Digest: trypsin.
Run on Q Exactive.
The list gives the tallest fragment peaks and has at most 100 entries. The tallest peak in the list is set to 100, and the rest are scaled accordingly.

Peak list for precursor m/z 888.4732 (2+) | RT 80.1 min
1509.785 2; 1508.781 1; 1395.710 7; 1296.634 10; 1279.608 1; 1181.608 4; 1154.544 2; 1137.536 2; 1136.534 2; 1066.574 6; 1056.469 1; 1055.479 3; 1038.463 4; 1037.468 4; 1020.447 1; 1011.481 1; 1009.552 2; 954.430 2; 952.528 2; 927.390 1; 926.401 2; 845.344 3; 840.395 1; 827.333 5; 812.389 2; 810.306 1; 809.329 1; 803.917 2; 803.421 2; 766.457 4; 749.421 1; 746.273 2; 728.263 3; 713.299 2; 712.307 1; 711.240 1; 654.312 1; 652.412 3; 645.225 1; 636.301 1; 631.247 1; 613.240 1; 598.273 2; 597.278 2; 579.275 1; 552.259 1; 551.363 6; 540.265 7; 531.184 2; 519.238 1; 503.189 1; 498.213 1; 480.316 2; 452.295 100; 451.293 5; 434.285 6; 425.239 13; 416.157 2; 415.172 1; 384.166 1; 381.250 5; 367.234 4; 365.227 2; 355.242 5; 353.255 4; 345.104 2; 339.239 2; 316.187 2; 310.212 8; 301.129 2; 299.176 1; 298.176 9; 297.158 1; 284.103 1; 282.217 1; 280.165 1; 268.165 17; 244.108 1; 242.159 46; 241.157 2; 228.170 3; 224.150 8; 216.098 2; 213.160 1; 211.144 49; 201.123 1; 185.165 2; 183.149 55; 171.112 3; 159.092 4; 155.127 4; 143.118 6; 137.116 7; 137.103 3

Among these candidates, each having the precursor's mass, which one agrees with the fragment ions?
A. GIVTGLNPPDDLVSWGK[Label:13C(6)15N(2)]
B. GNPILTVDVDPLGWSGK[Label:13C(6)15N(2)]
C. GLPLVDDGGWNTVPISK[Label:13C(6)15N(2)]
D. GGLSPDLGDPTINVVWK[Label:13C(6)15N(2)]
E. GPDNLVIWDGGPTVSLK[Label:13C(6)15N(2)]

Answer: C (GLPLVDDGGWNTVPISK[Label:13C(6)15N(2)]).

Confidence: 0.99
Assignments:
137.116	y1-H2O
143.118	a2
155.127	y1
159.092	Imm-W
171.112	b2
183.149	internal-LP-CO
185.165	internal-LV-CO
201.123	internal-TV
211.144	internal-LP
213.160	internal-LV
216.098	internal-NT
224.150	y2-H2O
242.159	y2
244.108	internal-GW
268.165	b3
280.165	internal-TVP-H2O
298.176	internal-TVP
301.129	internal-WN
310.212	internal-PLV
345.104	internal-DDGG
353.255	a4
355.242	y3
381.250	b4
415.172	internal-GGWN
416.157	internal-DGGW
425.239	internal-PLVD
434.285	y4-H2O
452.295	y4
480.316	b5
540.265	internal-PLVDD
551.363	y5
652.412	y6
749.421	y7-NH3
766.457	y7
803.421	y15++
803.917	y15++ isotope
952.528	y8
1009.552	y9
1066.574	y10
1181.608	y11
1279.608	y12-NH3
1296.634	y12
1395.710	y13
1508.781	y14
1509.785	y14 isotope